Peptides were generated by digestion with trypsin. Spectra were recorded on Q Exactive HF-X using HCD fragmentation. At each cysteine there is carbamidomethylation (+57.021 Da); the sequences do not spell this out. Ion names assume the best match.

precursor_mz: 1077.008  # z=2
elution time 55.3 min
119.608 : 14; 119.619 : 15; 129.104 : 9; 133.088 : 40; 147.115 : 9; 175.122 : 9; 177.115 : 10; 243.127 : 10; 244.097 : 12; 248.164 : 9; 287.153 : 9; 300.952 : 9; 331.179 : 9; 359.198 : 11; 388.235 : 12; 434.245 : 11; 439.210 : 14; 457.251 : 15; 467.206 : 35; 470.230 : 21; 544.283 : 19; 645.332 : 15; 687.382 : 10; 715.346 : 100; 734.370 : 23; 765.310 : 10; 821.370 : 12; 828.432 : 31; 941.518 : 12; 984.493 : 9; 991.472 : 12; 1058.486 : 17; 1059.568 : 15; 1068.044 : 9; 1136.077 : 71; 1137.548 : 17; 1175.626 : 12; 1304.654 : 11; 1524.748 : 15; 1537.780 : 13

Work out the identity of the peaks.
y1 +R (175.12) | y4 +VGG (388.24) | y7 +PDD (715.35) | y8 +I (828.43) | y9 +I (941.52) | y11 +SF (1175.63) | y12 +E (1304.65) | y13(2+) +Y (734.37) | y14 +G (1524.75) | b2 +NE (244.10)

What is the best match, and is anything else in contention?
NEANAEGYESFIIPDDVGGR (confidence 99%)

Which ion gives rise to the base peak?
m/z 715.346 is due to y7, that is, the last 7 residues (PDDVGGR), charge 1+.

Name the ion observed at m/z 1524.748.
m/z 1524.748 corresponds to y14, i.e. the last 14 residues (GYESFIIPDDVGGR), charge 1+.

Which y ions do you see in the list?
y1, y4, y7, y8, y9, y11, y12, y13 and y14.

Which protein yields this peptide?
Glucose-6-phosphate isomerase (pgi, A0AAW9K0W1, Carnobacterium maltaromaticum), residues 188 to 207.